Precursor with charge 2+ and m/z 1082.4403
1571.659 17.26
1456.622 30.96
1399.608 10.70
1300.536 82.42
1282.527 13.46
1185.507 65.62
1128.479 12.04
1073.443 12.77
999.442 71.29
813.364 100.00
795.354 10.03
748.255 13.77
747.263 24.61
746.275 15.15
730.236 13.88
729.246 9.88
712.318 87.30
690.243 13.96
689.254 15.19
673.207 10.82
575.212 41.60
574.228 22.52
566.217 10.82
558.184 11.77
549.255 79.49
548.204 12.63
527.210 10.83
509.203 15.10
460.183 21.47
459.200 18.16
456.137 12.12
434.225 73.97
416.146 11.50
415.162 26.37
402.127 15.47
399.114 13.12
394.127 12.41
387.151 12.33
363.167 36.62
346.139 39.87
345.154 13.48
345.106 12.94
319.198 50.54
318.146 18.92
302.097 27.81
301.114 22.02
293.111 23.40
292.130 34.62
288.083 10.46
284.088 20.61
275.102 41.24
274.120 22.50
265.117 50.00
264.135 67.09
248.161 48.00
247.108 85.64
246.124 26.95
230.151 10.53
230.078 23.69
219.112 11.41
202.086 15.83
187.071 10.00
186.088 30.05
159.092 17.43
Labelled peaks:
248.161 y2
319.198 y3
434.225 y4
549.255 y5
712.318 y6
813.364 y7
999.442 y8
1128.479 y9
1185.507 y10
1300.536 y11
1399.608 y12
1456.622 y13
1571.659 y14
292.130 b2
363.167 b3
230.151 y2-H2O
795.354 y7-H2O
1282.527 y11-H2O
274.120 b2-H2O
275.102 b2-NH3
345.154 b3-H2O
346.139 b3-NH3
459.200 b4-H2O
460.183 b4-NH3
574.228 b5-H2O
575.212 b5-NH3
689.254 b6-H2O
690.243 b6-NH3
746.275 b7-H2O
747.263 b7-NH3
264.135 a2
186.088 AN internal
187.071 GE internal
230.078 ND internal
247.108 TY-H2O internal
265.117 TY internal
284.088 DGE-H2O internal
288.083 DN[+0.9840]G internal
301.114 AND internal
302.097 DGE internal
345.106 NDN[+0.9840] internal
387.151 DN[+0.9840]GV internal
394.127 YDD internal
402.127 NDN[+0.9840]G internal
159.092 Imm-W
Match: QYANDN[+0.9840]GVDGEWTYDDATK at M+1 (very likely, 90%)
Mods: deamidation on N6
Calculated mass: 2161.8712 Da
Matched intensity: 85%
Species: Streptococcus sp.
Neutral mass: 2162.866 Da (M+1 peak)

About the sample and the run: The peptides come from proteins digested with trypsin. Spectra were recorded on Q Exactive HF using HCD fragmentation.